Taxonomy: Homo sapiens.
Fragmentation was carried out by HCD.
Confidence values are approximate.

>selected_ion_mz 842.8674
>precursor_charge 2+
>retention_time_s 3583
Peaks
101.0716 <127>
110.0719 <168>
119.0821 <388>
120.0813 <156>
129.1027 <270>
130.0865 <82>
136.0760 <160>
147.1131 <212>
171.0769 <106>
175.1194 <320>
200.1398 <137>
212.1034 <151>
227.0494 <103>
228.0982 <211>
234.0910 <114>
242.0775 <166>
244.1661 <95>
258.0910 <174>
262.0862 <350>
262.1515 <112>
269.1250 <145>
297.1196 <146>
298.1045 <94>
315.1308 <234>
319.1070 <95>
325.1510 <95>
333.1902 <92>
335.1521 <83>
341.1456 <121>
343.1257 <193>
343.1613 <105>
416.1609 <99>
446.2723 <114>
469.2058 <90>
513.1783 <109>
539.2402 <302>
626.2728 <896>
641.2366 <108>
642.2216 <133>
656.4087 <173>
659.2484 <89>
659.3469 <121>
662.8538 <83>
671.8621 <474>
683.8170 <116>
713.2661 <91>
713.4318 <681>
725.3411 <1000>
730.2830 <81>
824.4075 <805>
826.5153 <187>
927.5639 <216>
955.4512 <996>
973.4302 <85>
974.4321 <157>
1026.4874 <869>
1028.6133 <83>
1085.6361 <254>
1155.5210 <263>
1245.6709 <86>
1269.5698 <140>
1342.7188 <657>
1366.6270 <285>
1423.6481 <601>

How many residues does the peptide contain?
The peptide is 15 residues long.

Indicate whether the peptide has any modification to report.
Affirmative: carbamidomethylation on C2 and carbamidomethylation on C14.

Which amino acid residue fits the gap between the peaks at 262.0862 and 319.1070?
The peaks are 57.0208 apart, matching glycine (G) with residue mass 57.0215.

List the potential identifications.
TC[Carbamidomethyl]GPNEAMVVSGFC[Carbamidomethyl]R 0.99

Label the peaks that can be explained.
120.0813 imm F, 175.1194 y1, 212.1034 int(PN), 234.0910 a2, 262.0862 b2, 269.1250 int(GPN), 297.1196 int(NEA-H2O), 315.1308 int(NEA), 319.1070 b3, 335.1521 y2, 341.1456 int(PNE), 416.1609 b4, 513.1783 b5-NH3, 539.2402 y4, 626.2728 y5, 641.2366 b6-H2O, 642.2216 b6-NH3, 659.2484 b6, 683.8170 y12++, 725.3411 y6, 730.2830 b7, 824.4075 y7, 955.4512 y8, 1026.4874 y9, 1155.5210 y10, 1269.5698 y11, 1366.6270 y12, 1423.6481 y13

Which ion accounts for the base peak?
That's y6 at m/z 725.3411, in other words the last 6 residues (VSGFCR), charge 1+.

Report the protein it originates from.
Flotillin-1 (FLOT1, O75955), residues 4 to 18.

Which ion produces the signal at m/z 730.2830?
m/z 730.2830, ion b7, the first 7 residues (TCGPNEA), charge 1+.

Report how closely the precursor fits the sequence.
Theoretical m/z = 842.8656, thus error = +2.1 ppm.